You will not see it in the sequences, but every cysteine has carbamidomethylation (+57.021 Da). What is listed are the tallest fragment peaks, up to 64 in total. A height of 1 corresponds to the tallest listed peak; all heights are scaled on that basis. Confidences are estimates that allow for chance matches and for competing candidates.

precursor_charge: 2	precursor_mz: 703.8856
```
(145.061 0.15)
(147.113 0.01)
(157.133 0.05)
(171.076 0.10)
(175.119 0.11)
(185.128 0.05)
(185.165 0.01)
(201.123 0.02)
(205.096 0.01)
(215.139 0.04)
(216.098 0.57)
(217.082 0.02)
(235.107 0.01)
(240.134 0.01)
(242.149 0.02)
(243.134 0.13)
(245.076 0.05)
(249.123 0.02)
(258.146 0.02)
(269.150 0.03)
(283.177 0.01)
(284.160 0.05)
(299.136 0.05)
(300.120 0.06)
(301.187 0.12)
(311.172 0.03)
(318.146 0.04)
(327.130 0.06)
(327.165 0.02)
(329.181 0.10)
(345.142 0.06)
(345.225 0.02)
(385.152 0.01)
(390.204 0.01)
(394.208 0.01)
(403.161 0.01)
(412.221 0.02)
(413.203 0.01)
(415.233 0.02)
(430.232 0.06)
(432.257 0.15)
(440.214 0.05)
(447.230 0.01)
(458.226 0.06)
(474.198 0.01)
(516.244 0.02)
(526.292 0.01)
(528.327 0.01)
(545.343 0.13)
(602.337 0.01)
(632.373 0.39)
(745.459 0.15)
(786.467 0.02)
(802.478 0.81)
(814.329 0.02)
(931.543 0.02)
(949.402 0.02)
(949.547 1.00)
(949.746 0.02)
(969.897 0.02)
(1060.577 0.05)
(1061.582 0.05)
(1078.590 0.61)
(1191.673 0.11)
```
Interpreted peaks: 949.547 y9; 802.478 y8; 1078.590 y10; 216.098 b3; 632.373 y6; 145.061 b2; 745.459 y7; 432.257 y4; 243.134 int LE; 545.343 y5; 301.187 a4; 175.119 y1; 1191.673 y11; 329.181 b4; 458.226 b5; 430.232 a5; 1061.582 y10-H2O M+1; 185.128 int AL; 157.133 int AL-CO; 1060.577 y10-H2O; 440.214 b5-H2O; 215.139 int LE-CO; 311.172 b4-H2O; 242.149 int GAL; 345.225 y3; 201.123 int LS; 415.233 y4-NH3; 931.543 y9-H2O; 258.146 int GLS; 240.134 int GLS-H2O; 390.204 int LEF; 205.096 int FG
Possible identities:
* SGALEFGLSISGIR	99%
Chemical formula: C62H103N17O20 | Monoisotopic mass: 1405.7565 Da | Explained intensity: 86% | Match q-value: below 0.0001 | Source protein: CheW-like domain-containing protein (B9G79_05105, A0A1Z3N686) | Location: 178-191

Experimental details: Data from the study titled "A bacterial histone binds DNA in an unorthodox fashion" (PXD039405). Recorded for this sample: organism: Bdellovibrio bacteriovorus; material: cells; extract: whole cell extract; method: Q Exactive, HCD, 120 min gradient. The protease here was trypsin. Fragmentation | HCD.